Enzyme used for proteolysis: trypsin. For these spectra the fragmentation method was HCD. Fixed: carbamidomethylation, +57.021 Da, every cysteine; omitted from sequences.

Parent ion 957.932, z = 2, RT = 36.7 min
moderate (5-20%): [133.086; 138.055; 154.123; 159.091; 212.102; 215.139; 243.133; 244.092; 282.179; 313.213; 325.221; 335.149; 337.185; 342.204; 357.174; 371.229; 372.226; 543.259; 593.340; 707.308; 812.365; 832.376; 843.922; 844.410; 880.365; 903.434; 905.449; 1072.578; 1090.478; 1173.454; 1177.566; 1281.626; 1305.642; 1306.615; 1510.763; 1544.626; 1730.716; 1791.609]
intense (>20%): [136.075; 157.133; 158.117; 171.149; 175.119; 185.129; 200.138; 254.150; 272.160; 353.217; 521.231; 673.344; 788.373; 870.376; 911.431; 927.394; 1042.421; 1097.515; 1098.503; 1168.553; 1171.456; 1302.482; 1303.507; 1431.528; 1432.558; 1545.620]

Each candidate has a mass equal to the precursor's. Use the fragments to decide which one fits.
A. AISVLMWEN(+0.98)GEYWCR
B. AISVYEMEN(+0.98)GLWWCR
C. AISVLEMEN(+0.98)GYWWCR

(C)

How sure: 0.99
Ions assigned: Imm-Y = 136.075; a2 = 157.133; Imm-W = 159.091; y1 = 175.119; b2 = 185.129; int. LE-CO = 215.139; int. LE = 243.133; b3-H2O = 254.150; b3 = 272.160; y2 = 335.149; int. VLE = 342.204; b4-H2O = 353.217; b4 = 371.229; y3 = 521.231; y4 = 707.308; y5 = 870.376; y6 = 927.394; y7 = 1042.421; y8 = 1171.456; y10 = 1431.528; y11 = 1544.626; y13 = 1730.716